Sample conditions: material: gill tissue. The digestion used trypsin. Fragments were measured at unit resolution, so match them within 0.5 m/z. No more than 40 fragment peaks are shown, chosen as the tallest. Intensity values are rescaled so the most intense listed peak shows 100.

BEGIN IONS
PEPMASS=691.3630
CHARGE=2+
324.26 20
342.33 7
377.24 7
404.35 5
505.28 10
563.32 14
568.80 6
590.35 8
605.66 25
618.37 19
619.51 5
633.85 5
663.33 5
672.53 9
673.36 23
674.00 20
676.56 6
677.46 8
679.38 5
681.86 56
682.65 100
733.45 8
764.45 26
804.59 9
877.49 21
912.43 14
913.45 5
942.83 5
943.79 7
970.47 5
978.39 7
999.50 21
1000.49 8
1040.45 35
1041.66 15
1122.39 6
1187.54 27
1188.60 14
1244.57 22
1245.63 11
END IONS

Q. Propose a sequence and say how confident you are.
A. HGFYLSSSVGSLK
Confidence: 99%

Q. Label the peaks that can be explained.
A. 324.26 b3-H2O | 342.33 b3 | 404.35 y4 | 505.28 b4 | 618.37 b5 | 619.51 b5 isotope | 677.46 y7 | 682.65 parent-H2O(2+) | 764.45 y8 | 877.49 y9 | 978.39 b9 | 1040.45 y10 | 1122.39 b11 | 1187.54 y11 | 1188.60 y11 isotope | 1244.57 y12 | 1245.63 y12 isotope

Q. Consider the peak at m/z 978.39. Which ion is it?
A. The ion observed at m/z 978.39 is b9. It represents the first 9 residues (HGFYLSSSV), charge 1+.

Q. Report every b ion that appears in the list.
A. b3, b4, b5, b9 and b11.